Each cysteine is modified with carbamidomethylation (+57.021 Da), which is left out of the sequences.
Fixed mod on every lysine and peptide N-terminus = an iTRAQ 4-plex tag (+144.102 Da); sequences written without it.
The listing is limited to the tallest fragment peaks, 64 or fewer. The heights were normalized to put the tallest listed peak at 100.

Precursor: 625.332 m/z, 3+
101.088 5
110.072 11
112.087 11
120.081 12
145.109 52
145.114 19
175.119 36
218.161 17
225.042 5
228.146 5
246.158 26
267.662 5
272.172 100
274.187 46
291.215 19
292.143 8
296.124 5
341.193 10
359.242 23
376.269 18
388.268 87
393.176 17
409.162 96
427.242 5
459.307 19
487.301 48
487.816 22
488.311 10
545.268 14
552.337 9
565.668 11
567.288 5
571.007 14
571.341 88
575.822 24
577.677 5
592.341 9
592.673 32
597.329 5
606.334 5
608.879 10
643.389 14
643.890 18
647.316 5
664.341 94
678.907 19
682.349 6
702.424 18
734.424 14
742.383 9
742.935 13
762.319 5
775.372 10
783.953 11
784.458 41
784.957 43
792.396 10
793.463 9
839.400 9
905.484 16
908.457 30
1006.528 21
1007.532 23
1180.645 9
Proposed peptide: M[Oxidation]QAS[Phospho]IEKGGSLPK (0.99)
Modified residues: oxidation on M1 and phosphorylation on S4
Elemental formula: C69[13C]9H137N19[15N]3O26PS
Calculated mass: 1872.9746 Da
Matched intensity: 27%
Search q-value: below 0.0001
Protein match: Nucleophosmin (Npm1, Q61937)
Residues: 249-261
Protein's organism: Mus musculus
Measured neutral mass: 1872.974 Da
Fragment annotation: 388.268 (y2); 145.109 (tag ion); 274.187 (y1-NH3); 592.673 (prec-H3PO4+++); 487.816 (y7++); 291.215 (y1); 678.907 (y11-H3PO4++); 643.890 (y10-H3PO4++ M+1); 702.424 (y6); 643.389 (y10-H3PO4++); 742.935 (y12-H3PO4++); 792.396 (b12++); 608.879 (y9++); 552.337 (y8++); 292.143 (b1); 427.242 (b3-CH4SO)

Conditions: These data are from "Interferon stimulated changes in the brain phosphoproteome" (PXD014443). In terms of species, the sample is from Mus musculus. Conditions of this sample: material: primary astrocytes; extract: singly phosphorylated peptides; fraction: 2. The proteins underwent trypsin digestion. Spectra were acquired on Q Exactive.